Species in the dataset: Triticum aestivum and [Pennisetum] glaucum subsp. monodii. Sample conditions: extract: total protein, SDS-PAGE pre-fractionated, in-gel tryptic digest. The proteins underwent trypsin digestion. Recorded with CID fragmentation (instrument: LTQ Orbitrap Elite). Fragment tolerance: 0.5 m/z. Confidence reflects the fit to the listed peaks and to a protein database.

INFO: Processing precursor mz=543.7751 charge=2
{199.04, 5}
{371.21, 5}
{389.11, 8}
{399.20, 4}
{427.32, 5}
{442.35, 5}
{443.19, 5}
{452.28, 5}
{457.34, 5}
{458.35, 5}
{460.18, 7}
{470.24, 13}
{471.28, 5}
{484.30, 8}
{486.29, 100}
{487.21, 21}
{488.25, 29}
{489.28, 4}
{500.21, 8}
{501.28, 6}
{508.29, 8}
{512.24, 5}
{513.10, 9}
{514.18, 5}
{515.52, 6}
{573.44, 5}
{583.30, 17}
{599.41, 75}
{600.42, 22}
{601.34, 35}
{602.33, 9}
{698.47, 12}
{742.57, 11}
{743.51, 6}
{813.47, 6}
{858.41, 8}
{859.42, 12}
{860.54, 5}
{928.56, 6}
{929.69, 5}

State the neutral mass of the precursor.
It comes to 1085.536 Da, via (m/z − 1.00728) × 2.

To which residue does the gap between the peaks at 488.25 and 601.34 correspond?
Gap of 113.09 observed, consistent with residue mass 113.08 for leucine or isoleucine (L/I).

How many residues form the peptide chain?
Number of residues: 10.

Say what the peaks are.
y4 = 486.29 | y5 = 599.41 | y6 = 698.47 | y7 = 813.47 | y8 = 928.56 | y9 2+ = 508.29 | b5 = 488.25 | b6 = 601.34 | b5-H2O = 470.24 | b6-H2O = 583.30 | b4 or y3 = 389.11 | b5-H2O iso1 = 471.28 | y4 iso1 = 487.21 | b5 iso1 = 489.28 | y5 iso1 = 600.42 | b6 iso1 = 602.33 | y8 iso1 = 929.69

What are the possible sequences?
ASDDVLPVDR
Assignment confidence: 0.99
Other candidates: none

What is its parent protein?
K Homology domain-containing protein (CFC21_061616, A0A9R1KH46, Triticum aestivum), residues 490 to 499; the same sequence is also encoded elsewhere (other genes: 5).

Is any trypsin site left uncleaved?
Zero.

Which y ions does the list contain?
y4, y5, y6, y7, y8 and y9.

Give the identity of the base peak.
m/z 486.29 corresponds to y4, i.e. the last 4 residues (PVDR), charge 1+.